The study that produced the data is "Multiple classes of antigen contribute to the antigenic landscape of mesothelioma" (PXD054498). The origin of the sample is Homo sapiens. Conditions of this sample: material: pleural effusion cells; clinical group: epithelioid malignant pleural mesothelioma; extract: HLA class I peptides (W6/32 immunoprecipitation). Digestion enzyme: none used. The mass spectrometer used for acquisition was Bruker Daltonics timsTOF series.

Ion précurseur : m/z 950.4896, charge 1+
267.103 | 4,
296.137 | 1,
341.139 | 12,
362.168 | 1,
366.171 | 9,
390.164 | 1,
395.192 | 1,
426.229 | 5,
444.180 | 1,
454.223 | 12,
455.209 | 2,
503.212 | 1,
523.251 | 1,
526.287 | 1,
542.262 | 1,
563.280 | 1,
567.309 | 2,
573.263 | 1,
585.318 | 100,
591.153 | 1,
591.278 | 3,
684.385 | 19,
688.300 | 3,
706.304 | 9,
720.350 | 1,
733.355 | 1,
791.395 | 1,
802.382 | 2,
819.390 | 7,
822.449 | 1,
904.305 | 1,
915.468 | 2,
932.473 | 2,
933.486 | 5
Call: EHVPGADIL
Confidence: 0.99
Modifications: none; Matched intensity: 85%; Cleavages seen: 5 of 8; From protein: ETS-related transcription factor Elf-1 (ELF1, P32519); Location: 37-45; Species: Homo sapiens; Measured neutral mass: 949.482 Da
Ions assigned:
b2+: 267.103
internal PGAD: 341.139
b3+: 366.171
internal PGADI: 454.223
a6+: 563.280
y6-H2O+: 567.309
b6-H2O+: 573.263
y6+: 585.318
b6+: 591.278
y7+: 684.385
b7-H2O+: 688.300
b7+: 706.304
a8+: 791.395
b8+: 819.390
parent-H2O+: 932.473